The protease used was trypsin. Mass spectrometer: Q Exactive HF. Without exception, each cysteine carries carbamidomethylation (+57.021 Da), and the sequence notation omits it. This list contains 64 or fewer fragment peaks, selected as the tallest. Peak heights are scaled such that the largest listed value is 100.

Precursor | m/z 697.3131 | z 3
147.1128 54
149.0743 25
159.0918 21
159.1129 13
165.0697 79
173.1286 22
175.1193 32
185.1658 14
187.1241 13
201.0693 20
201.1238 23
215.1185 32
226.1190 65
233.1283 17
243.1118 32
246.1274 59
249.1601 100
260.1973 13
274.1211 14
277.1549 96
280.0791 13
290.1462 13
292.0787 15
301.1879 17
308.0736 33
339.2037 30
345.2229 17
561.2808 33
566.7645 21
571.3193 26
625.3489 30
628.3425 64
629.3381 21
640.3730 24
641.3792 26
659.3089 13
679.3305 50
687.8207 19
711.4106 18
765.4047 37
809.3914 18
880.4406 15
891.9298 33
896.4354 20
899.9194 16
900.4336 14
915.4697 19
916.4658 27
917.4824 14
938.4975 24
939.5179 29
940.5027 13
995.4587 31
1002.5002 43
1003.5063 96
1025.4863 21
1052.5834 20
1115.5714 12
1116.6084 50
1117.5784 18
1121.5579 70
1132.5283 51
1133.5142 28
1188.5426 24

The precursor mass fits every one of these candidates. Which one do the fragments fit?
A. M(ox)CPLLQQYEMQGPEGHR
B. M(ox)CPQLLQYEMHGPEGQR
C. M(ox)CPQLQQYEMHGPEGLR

Answer: C

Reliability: confident, 99%
Fragment matches: y1 (175.1193), y5-18^2 (277.1549), a2 (280.0791), b2 (308.0736), int(PQL) (339.2037), y3 (345.2229), y5 (571.3193), y6 (628.3425), y7 (765.4047), y15^2 (891.9298), y8 (896.4354), y9 (1025.4863), y10 (1188.5426)